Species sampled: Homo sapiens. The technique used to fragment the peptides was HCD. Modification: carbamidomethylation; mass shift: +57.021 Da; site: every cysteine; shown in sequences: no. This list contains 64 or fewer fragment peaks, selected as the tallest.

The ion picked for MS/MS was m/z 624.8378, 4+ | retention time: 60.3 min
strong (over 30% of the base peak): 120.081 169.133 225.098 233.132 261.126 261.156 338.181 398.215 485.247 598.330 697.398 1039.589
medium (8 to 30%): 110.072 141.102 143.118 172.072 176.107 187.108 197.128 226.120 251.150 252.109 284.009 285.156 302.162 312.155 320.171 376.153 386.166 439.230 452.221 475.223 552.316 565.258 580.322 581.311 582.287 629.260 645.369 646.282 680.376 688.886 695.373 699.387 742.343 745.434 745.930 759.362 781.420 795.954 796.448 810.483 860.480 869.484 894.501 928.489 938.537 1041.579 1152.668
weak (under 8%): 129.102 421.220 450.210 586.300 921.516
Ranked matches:
#1 M(+15.99)LDVNGLFTLSHITQLVLSHNK - almost certain, 99%
Elemental formula: C111H182N30O33S
Calculated monoisotopic mass: 2495.3206 Da
Explained intensity: 80%
Bond coverage: 18 of 21
Observed mass: 2495.322 Da
Order not shown by the fragments: M1-L2, N5-G6, N21-K22
What each peak is: immonium H (110.072); immonium F (120.081); y1-H2O (129.102); NG internal (172.072); b2-CH4SO (197.128); SH internal (225.098); a2 (233.132); HI internal (251.150); HN internal (252.109); b2 (261.126); y2 (261.156); NGL internal (285.156); b3-CH4SO (312.155); LSH-H2O internal (320.171); LSH internal (338.181); b3 (376.153); DVNG internal (386.166); y3 (398.215); TLSH internal (439.230); b4 (475.223); y4 (485.247); y5-H2O (580.322); b6-CH4SO (582.287); y5 (598.330); b6-NH3 (629.260); y11²⁺ (645.369); b6 (646.282); y6-NH3 (680.376); y12²⁺ (688.886); b7-CH4SO (695.373); y6 (697.398); b7-NH3 (742.343); y13²⁺ (745.434); y13²⁺ iso1 (745.930); y14²⁺ (795.954); y14²⁺ iso1 (796.448); y7 (810.483); y15-H2O²⁺ (860.480); y15²⁺ (869.484); y8-NH3 (921.516); y8 (938.537); y9 (1039.589); y10 (1152.668)